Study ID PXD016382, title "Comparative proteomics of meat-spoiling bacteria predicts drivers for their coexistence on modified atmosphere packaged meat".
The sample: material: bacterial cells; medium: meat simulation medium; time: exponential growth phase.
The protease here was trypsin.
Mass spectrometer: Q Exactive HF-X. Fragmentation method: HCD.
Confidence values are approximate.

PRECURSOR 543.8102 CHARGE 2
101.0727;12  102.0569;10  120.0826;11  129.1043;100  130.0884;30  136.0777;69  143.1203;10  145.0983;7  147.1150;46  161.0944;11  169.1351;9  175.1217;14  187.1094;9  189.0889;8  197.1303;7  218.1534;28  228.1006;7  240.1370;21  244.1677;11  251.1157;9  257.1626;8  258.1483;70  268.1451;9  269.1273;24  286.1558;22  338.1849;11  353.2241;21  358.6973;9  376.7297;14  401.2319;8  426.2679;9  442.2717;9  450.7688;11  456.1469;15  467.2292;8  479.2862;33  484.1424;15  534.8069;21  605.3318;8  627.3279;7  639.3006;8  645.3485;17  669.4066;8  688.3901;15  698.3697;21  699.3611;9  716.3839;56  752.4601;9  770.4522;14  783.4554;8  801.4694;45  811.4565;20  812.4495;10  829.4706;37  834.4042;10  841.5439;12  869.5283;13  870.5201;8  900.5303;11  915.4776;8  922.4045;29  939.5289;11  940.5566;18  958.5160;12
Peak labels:
147.1150 → y1
258.1483 → y2
442.2717 → y4
605.3318 → y5
801.4694 → y7
401.2319 → y7(2+)
479.2862 → y8(2+)
286.1558 → b2
645.3485 → b5
716.3839 → b6
358.6973 → b6(2+)
829.4706 → b7
129.1043 → y1-H2O
130.0884 → y1-NH3
240.1370 → y2-H2O
353.2241 → y3-H2O
268.1451 → b2-H2O
269.1273 → b2-NH3
627.3279 → b5-H2O
698.3697 → b6-H2O
699.3611 → b6-NH3
811.4565 → b7-H2O
812.4495 → b7-NH3
102.0569 → a1
688.3901 → a6
534.8069 → prec-H2O(2+)
169.1351 → int PV-CO
197.1303 → int PV
136.0777 → imm. Y
Rank 1: ERPVYALQ[-17.0265]K
Estimated probability: 90%
Modified residues: ammonia loss on Q8
Molecular formula: C50H79N13O14
Calculated monoisotopic mass: 1085.5869 Da
Explained intensity: 65%
Bond coverage: 7 of 8
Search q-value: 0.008
Protein: Large ribosomal subunit protein bL17 (rplQ, A0A1D2LJE7)
Position in protein: 89-97
Taxon: Brochothrix thermosphacta
Measured neutral mass: 1085.606 Da
Residues the ladder does not order: P3-V4